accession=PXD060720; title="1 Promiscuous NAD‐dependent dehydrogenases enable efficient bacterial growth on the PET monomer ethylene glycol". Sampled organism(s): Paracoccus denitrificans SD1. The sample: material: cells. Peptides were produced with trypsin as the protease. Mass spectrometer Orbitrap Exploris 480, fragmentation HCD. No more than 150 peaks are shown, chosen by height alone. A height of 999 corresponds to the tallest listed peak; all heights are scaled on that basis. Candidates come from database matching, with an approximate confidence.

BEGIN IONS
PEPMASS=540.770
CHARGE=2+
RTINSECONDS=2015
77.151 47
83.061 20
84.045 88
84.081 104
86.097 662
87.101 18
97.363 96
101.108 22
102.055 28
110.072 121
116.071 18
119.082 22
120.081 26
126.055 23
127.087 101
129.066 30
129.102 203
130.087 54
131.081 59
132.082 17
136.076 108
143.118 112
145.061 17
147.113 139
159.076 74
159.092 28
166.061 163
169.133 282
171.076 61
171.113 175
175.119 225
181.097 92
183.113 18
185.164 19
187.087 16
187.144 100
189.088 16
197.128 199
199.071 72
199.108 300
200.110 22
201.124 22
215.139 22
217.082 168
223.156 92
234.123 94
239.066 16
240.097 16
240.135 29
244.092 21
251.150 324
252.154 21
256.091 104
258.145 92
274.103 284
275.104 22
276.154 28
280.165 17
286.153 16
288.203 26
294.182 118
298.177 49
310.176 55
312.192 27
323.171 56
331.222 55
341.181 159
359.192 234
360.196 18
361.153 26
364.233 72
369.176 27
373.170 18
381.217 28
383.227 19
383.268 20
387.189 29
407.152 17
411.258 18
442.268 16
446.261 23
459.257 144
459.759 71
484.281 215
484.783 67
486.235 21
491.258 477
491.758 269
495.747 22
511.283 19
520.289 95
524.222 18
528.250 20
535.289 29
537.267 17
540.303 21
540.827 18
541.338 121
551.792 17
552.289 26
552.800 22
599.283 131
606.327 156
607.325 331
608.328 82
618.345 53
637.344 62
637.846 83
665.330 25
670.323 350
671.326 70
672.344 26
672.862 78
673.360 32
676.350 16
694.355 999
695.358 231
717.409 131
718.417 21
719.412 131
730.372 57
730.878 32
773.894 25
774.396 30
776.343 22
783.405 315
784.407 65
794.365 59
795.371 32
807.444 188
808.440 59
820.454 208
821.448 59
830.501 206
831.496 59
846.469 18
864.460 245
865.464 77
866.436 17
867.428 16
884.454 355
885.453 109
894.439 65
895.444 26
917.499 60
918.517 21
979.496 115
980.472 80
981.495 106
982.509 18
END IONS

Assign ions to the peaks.
86.097 imm(L/I) | 87.101 imm(L/I) isotope | 175.119 y1 | 189.088 a2 | 199.071 b2-H2O | 217.082 b2 | 240.135 internal GIS-H2O | 256.091 b3-H2O | 258.145 internal GIS | 274.103 b3 | 275.104 b3 isotope | 288.203 y2 | 359.192 a4 | 360.196 a4 isotope | 369.176 b4-H2O | 373.170 internal N[Deamidated]GIS | 387.189 b4 | 520.289 y4 | 607.325 y5 | 608.328 y5 isotope | 676.350 y6-H2O | 694.355 y6 | 695.358 y6 isotope | 807.444 y7 | 808.440 y7 isotope | 864.460 y8 | 865.464 y8 isotope | 979.496 y9

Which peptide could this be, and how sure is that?
TN[Deamidated]GISSTMIR
P(correct): 99%

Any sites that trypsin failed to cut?
The peptide contains none.

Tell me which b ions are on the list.
b2, b3 and b4.

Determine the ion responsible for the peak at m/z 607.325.
The peak at m/z 607.325 is y5: the last 5 residues (STMIR), charge 1+.